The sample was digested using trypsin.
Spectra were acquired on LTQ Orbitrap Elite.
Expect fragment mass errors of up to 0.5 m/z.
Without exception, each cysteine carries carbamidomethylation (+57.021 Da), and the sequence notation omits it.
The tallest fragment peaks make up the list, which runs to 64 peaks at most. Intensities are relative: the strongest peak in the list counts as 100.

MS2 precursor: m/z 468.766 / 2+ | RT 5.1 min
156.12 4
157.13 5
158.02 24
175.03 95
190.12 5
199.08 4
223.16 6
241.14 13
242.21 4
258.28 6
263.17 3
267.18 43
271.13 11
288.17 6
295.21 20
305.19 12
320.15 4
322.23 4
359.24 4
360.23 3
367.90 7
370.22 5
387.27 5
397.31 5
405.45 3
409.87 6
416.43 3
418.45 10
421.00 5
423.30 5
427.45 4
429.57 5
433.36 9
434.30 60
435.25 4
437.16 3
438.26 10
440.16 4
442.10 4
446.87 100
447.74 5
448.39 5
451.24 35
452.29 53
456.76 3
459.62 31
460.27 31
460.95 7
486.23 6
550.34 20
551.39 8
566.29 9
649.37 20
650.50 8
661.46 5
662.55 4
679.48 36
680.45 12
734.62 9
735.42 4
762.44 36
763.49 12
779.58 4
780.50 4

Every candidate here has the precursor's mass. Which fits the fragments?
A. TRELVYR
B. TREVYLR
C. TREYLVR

Final answer: B, TREVYLR.

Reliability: 0.99
Identified fragments:
175.03: y1
288.17: y2
451.24: y3
550.34: y4
679.48: y5
418.45: y6^2+
258.28: b2
387.27: b3
486.23: b4
649.37: b5
762.44: b6
157.13: y1-18
158.02: y1-17
271.13: y2-17
433.36: y3-18
434.30: y3-17
661.46: y5-18
241.14: b2-17
370.22: b3-17
359.24: a3
459.62: precursor-18^2+
435.25: y3-17 13C
551.39: y4 13C
650.50: b5 13C
680.45: y5 13C
763.49: b6 13C